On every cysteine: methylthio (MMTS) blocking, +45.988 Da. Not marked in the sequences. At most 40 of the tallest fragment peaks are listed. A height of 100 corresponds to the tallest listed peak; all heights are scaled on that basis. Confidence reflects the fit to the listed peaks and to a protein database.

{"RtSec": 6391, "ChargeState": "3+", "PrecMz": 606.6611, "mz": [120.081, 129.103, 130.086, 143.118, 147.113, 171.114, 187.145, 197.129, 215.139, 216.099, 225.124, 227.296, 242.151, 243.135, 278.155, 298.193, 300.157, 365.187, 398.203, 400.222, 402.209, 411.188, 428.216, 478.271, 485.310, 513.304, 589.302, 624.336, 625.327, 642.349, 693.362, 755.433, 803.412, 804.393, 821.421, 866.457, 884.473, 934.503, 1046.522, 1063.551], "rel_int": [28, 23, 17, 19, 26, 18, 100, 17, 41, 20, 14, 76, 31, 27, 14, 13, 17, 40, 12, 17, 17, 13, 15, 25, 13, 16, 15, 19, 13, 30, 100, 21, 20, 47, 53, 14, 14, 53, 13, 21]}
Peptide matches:
#1 TIQGLEIELQSQLSMK (uncertain, 50%)
#2 TLQGLEIELQSQLSMK (uncertain, 50%)
Observed mass: 1816.961 Da
Fragment assignments, taking the likeliest candidate: 129.103 y1-H2O+, 130.086 y1-NH3+, 143.118 internal GL-CO, 147.113 y1+, 171.114 internal GL, 187.145 a2+, 197.129 b2-H2O+, 215.139 b2+, 216.099 internal QS, 225.124 internal LE-H2O, 242.151 internal IQ, 243.135 internal LE, 278.155 y2+, 300.157 internal GLE, 365.187 y3+, 400.222 b4+, 402.209 y7-H2O++, 428.216 internal QGLE, 478.271 y4+, 485.310 a5+, 513.304 b5+, 589.302 y5-NH3+, 624.336 b6-H2O+, 625.327 b6-NH3+, 642.349 b6+, 693.362 y6+, 755.433 b7+, 803.412 y7-H2O+, 804.393 y7-NH3+, 821.421 y7+, 866.457 b8-H2O+, 884.473 b8+, 934.503 y8+, 1046.522 y9-NH3+, 1063.551 y9+

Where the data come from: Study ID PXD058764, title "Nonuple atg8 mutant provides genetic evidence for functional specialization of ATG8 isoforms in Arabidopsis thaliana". The sample was obtained from Arabidopsis thaliana. Seedlings in ½ MS or nitrogen-free ½ MS overnight, 50 µM biotin 1 h; streptavidin pull-down, on-bead trypsin digestion; nanoLC C18 120 min gradient, Orbitrap Exploris 480 DDA with FAIMS (CV −45/−60/−75 V). Sample conditions: strain: Col-0; material: seedlings, 7-day-old; extract: streptavidin pull-down of biotinylated proteins, on-bead trypsin digest. Enzyme used for proteolysis: trypsin. Tandem mass spectra were obtained on Orbitrap Exploris 480 by means of HCD fragmentation.